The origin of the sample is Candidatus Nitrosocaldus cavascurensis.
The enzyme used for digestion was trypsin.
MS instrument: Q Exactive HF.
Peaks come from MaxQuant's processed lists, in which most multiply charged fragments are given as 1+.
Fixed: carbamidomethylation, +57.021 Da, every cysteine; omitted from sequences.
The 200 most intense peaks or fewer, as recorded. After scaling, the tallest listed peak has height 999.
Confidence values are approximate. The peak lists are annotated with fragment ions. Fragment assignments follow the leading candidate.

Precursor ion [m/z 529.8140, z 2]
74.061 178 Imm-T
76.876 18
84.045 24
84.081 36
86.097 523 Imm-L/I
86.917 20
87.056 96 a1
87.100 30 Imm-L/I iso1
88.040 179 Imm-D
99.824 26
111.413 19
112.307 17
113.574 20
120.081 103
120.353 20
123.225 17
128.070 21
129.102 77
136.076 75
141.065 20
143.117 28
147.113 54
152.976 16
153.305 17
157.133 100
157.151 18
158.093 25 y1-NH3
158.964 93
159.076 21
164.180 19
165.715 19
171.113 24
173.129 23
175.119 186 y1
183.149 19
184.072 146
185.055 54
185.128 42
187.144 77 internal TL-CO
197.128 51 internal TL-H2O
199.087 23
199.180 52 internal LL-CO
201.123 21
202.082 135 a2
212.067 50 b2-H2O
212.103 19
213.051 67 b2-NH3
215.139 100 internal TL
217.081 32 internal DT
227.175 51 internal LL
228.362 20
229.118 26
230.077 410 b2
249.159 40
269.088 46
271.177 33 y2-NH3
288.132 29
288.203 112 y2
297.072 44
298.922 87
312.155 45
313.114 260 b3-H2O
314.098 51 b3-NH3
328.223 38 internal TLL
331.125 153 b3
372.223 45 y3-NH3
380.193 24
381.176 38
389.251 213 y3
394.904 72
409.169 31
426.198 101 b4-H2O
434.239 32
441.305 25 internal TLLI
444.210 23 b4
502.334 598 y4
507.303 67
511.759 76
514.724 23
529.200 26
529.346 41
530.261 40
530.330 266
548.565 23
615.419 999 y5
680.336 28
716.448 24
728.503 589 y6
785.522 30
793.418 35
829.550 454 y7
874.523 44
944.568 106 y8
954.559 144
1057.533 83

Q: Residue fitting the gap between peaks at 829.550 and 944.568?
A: The gap comes to 115.018. The residue that fits is aspartate (D), residue mass 115.027.

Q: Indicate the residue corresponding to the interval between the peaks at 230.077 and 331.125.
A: A gap of 101.048 fits threonine (T), residue mass 101.048.

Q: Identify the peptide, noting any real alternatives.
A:
#1 NDTLLITLR, confident, 99%

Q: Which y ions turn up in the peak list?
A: y1, y2, y3, y4, y5, y6, y7 and y8.

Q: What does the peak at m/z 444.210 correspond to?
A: m/z 444.210, ion b4, the first 4 residues (NDTL), charge 1+.

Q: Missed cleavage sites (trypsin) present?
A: No site was missed.

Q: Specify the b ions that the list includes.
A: b2, b3 and b4.